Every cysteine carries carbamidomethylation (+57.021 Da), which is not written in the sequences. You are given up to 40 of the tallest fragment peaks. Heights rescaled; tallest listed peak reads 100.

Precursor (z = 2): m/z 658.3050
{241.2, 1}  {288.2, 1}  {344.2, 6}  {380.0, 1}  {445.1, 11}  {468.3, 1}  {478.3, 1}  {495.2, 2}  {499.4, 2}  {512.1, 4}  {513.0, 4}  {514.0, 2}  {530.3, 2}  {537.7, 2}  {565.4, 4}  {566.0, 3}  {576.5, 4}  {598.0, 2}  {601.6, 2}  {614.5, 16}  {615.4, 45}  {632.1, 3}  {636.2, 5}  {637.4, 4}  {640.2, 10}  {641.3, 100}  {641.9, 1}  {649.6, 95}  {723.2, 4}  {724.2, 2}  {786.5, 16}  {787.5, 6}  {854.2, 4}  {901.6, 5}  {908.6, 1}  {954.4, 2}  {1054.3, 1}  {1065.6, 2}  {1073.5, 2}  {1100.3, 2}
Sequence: QNGDDPLMTYR[Label:13C(6)]
Confidence: 0.99
Other possibilities: none found
Calculated monoisotopic mass: 1314.5970 Da | Source protein: Prelamin-A/C (Lmna, P48678) | Position in protein: 472-482
Fragment ions:
- y(2), 344.2
- y(3), 445.1
- y(4), 576.5
- y(6), 786.5
- y(7), 901.6
- b(5), 530.3
- b(5)-H2O, 512.1
- precursor-H2O^2, 649.6
- y(6) iso1, 787.5

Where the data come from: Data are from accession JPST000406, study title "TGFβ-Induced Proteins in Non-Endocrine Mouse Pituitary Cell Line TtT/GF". Organism of origin: Mus musculus. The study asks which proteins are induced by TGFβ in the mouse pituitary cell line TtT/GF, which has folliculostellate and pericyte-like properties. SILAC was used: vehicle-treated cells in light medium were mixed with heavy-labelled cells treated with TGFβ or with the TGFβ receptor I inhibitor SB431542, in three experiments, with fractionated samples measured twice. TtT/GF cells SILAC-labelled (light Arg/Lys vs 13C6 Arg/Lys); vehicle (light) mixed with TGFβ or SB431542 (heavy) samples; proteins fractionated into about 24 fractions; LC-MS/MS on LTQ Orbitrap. Recorded for this sample: strain: TtT/GF; material: cultured cells; silac mix: vehicle (light) and SB431542 TGFβ receptor I inhibitor (heavy); fraction: fraction 1. The peptides result from digestion with trypsin. Data acquired on LTQ Orbitrap. Fragments were measured at unit resolution, so match them within 0.5 m/z.